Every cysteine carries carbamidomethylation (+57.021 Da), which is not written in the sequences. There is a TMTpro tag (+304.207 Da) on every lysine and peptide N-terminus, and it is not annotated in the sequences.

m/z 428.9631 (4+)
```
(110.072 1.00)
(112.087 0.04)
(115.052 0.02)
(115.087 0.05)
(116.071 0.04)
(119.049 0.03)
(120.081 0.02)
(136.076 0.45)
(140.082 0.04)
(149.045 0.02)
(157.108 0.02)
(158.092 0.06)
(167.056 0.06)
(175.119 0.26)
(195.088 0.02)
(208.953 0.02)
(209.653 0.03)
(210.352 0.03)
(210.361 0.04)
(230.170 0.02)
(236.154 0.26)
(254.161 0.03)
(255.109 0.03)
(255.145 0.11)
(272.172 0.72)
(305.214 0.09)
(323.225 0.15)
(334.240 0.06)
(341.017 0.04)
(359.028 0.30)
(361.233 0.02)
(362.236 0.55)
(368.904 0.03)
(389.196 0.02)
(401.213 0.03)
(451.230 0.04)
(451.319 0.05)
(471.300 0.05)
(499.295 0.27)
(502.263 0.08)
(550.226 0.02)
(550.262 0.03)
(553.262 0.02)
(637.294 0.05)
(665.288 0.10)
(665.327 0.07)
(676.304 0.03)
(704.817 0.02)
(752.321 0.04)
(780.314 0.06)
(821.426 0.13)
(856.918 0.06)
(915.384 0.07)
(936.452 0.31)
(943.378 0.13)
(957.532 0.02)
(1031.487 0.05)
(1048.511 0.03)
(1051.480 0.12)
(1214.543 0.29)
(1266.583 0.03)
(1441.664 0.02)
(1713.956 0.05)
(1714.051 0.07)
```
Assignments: {"y1 +R": 175.119, "y2 +P": 272.172, "y3 +E": 401.213, "y4 +T": 502.263, "y5 +Y": 665.327, "y6 +R": 821.426, "y7 +D": 936.452, "y8 +D": 1051.480, "y9 +Y": 1214.543, "y10++ +H": 676.304, "b1 +G": 362.236, "b2 +H": 499.295, "b4++ +YD": 389.196, "b6 +DR": 1048.511, "b9 +YTE": 1441.664, "y1-H2O": 157.108, "y1-NH3": 158.092, "y2-H2O": 254.161, "y2-NH3": 255.145, "b6-NH3": 1031.487, "a1": 334.240, "a2": 471.300, "precursor++": 856.918, "internal YDDR": 550.226, "internal RYTE": 550.262, "imm. H": 110.072, "imm. R-NH3": 112.087, "imm. Y": 136.076, "tag ion": 305.214}
Possible sequences:
- GHYDDRYTEPR (prob. 0.99)
Modifications: only the fixed ones
Elemental formula: C68[13C]7H110N20[15N]2O24
Calculated mass: 1711.8239 Da
Cleavages seen: 10 of 10
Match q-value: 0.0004
Source protein: Pre-mRNA-splicing factor CWC22 homolog (CWC22, A0A9F2QZS0)
Protein's organism: Python bivittatus
Precursor neutral mass: 1711.823 Da
Residues the ladder does not order: none

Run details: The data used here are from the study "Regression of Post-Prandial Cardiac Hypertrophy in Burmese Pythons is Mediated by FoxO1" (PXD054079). Taxonomy: Python bivittatus. The peptides result from digestion with trypsin. For these measurements the instrument was Q Exactive HF-X. Peaks come from MaxQuant's processed lists, in which most multiply charged fragments are given as 1+.